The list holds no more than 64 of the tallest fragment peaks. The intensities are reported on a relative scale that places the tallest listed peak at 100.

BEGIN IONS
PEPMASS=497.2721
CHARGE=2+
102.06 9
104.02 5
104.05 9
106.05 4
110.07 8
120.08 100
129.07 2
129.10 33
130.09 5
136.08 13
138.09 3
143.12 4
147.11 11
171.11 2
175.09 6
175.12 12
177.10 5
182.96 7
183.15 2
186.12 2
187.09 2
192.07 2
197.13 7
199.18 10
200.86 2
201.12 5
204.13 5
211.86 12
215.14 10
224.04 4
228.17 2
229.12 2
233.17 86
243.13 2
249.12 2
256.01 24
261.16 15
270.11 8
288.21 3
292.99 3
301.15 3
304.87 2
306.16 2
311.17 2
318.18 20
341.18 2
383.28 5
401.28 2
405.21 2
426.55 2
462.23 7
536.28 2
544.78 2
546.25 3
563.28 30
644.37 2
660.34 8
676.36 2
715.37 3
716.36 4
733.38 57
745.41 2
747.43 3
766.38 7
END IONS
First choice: FIGITGSNGK - 99%
Modified residues: none
Elemental formula: C44H72N12O14
Calculated mass: 992.5291 Da
Intensity explained: 66%
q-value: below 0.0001
Protein's organism: Bacillus subtilis
Measured neutral mass: 992.530 Da
Stretches of unproven order: F1-I2
Ions assigned:
120.08  Imm-F
233.17  a_2
733.38  y_8
129.10  y_1-H2O
563.28  y_6
318.18  b_3
261.16  b_2
147.11  y_1
215.14  int(IT)
462.23  y_5
197.13  int(IT-H2O)
204.13  y_2
130.09  y_1-NH3
143.12  int(IG-CO)
716.36  y_8-NH3
546.25  y_6-NH3
301.15  y_3-NH3
715.37  y_8-H2O
676.36  b_7
186.12  y_2-H2O
405.21  y_4
171.11  int(IG)

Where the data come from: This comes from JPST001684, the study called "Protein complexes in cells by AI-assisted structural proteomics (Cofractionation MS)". Sample: Bacillus subtilis subsp. subtilis str. 168. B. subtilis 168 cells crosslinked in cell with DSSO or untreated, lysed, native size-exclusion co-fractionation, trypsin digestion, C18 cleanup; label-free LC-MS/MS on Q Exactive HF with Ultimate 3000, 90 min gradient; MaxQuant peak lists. The sample: strain: 168. Protease used: trypsin.